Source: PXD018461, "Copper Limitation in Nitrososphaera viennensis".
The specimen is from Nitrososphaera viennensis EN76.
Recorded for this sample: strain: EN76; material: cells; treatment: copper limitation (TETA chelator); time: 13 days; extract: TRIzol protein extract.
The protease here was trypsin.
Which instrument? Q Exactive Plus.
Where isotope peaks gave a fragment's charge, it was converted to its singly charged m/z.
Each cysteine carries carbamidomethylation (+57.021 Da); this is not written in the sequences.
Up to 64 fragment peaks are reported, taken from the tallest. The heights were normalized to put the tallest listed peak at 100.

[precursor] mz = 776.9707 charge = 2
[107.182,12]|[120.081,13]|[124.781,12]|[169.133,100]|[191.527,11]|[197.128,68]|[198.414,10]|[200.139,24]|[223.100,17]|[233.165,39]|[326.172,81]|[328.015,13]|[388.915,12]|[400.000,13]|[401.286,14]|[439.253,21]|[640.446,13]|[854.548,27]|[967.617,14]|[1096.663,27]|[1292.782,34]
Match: FIPVELVDLPGLIK
Conf.: good, 90%
Molecular formula: C76H125N15O19 | Calculated monoisotopic mass: 1551.9276 Da | Intensity explained: 47% | From protein: Putative GTP binding protein (NVIE_006170, A0A060HHK9) | Residues: 71-84 | Taxon: Nitrososphaera viennensis | Precursor neutral mass: 1551.927 Da | Stretches of unproven order: F1-I2, P3-V4, V7-D8, L9-K14
Assigned peaks: Imm-F at 120.081; a2 at 233.165; internal PVE at 326.172; internal IPVE at 439.253; y6 at 640.446; y8 at 854.548; y9 at 967.617; y10 at 1096.663; y12 at 1292.782